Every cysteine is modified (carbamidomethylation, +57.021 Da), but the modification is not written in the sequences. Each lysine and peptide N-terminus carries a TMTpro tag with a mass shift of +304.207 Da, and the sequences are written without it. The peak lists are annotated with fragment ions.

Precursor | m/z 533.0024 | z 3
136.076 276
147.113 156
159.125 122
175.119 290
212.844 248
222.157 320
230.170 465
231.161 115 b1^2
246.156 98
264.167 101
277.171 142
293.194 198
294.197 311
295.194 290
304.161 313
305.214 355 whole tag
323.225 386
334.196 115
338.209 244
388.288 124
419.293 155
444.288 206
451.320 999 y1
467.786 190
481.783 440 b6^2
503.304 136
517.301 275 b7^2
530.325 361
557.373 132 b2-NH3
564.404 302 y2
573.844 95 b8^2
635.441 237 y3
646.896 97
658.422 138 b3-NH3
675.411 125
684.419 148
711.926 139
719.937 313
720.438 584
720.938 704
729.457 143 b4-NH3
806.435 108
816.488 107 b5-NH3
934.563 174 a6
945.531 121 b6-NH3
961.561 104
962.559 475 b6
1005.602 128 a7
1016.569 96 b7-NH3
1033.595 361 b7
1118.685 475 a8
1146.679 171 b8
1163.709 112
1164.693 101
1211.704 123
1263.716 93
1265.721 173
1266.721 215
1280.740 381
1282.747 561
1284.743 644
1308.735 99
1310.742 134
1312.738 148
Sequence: RITASEALK
Match confidence: high
Modifications: only the fixed ones; Calculated mass: 1595.9856 Da; Mass error: -0.1 ppm; Share of listed intensity explained: 34%; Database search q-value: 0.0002; Protein's organism: Rattus norvegicus; Measured neutral mass: 1595.985 Da

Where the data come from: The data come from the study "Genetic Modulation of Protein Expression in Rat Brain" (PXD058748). The sample originates from Rattus norvegicus. Conditions of this sample: material: whole brain. Protease used: trypsin. The measurements used Orbitrap Fusion as the mass spectrometer and HCD for fragmentation.